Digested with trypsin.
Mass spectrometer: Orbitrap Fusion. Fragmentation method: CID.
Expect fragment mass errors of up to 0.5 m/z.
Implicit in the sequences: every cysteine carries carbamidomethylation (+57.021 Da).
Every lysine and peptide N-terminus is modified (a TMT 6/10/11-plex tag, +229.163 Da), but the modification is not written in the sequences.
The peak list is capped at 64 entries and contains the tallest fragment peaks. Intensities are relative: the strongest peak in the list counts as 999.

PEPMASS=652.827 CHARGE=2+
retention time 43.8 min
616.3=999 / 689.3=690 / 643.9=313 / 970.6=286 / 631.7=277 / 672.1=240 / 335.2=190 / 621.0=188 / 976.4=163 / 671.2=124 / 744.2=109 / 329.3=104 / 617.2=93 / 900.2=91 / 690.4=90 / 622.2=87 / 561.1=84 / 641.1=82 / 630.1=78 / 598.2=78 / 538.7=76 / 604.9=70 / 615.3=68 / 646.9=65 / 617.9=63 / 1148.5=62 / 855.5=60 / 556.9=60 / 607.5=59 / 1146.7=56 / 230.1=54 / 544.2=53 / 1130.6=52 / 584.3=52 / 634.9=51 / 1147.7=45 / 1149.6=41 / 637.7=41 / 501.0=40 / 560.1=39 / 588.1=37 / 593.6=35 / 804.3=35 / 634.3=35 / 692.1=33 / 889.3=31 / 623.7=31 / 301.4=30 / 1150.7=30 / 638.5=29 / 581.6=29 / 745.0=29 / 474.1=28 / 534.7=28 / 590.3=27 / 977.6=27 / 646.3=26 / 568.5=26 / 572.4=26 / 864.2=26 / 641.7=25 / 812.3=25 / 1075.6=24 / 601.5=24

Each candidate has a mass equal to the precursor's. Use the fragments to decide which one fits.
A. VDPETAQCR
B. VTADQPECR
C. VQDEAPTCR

Option B. Matched b and y ions by option: 7 for A, 11 for B and 6 for C.

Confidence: 0.99
Fragment annotation: 301.4 [a1], 329.3 [b1], 335.2 [y2], 544.2 [y4-NH3], 561.1 [y4], 616.3 [b4], 617.2 [b4 13C], 643.9 [parent-H2O²⁺], 671.2 [y5-H2O], 689.3 [y5], 690.4 [y5 13C], 804.3 [y6], 970.6 [b7], 976.4 [y8], 1130.6 [b8]